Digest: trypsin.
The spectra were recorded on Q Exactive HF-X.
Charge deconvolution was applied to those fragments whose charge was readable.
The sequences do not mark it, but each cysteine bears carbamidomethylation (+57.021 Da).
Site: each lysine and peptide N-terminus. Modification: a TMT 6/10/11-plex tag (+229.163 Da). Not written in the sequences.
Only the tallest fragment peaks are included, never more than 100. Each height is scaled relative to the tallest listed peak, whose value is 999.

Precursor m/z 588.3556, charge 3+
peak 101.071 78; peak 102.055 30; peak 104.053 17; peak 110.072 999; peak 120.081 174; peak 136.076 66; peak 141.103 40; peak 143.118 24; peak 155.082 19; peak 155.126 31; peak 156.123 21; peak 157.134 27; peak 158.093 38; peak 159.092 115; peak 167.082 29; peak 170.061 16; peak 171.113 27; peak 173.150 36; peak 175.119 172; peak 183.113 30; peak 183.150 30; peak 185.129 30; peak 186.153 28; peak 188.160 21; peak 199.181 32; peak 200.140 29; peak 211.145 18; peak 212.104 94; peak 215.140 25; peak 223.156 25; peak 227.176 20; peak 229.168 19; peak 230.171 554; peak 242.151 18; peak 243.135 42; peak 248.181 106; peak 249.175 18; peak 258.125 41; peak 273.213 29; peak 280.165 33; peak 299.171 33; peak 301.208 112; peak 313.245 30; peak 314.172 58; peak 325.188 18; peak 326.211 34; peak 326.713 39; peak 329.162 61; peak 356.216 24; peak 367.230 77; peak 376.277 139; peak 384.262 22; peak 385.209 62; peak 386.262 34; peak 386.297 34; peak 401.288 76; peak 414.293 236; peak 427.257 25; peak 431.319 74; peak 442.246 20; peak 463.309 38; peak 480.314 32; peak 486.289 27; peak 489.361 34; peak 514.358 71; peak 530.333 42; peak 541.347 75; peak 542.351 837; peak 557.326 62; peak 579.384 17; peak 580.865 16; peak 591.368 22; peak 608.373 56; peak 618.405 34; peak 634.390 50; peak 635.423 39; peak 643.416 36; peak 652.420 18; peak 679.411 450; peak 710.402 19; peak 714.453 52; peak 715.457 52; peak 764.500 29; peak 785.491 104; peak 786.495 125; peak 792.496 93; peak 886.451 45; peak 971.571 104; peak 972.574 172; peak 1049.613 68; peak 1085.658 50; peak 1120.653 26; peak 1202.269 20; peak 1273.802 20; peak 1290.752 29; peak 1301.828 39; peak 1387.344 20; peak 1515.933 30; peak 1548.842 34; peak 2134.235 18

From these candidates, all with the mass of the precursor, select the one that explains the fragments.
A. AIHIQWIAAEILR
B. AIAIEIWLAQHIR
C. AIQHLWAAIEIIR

Answer: C

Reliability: 99%
Annotated peaks: 110.072 imm. H, 542.351 b3+, 230.171 cleaved tag, 679.411 b4+, 414.293 b2+, 175.119 y1+, 159.092 imm. W, 301.208 b1+, 785.491 y7+, 971.571 y8+, 792.496 b5+, 101.071 imm. Q, 401.288 y3+, 514.358 a3+, 1049.613 b7+, 385.209 internal AAIE, 329.162 internal WAA, 314.172 internal AIE, 714.453 y6+, 530.333 y4+, 243.135 internal IE, 258.125 internal WA, 158.093 y1-NH3+, 643.416 y5+, 386.297 a2+, 199.181 internal II-CO, 102.055 imm. E, 185.129 internal AI, 273.213 a1+, 764.500 a5+, 486.289 y8++, 157.134 internal AI-CO, 1120.653 b8+, 215.140 internal IE-CO, 427.257 internal AIEI, 384.262 y3-NH3+, 442.246 internal LWAA, 227.176 internal II, 242.151 internal IQ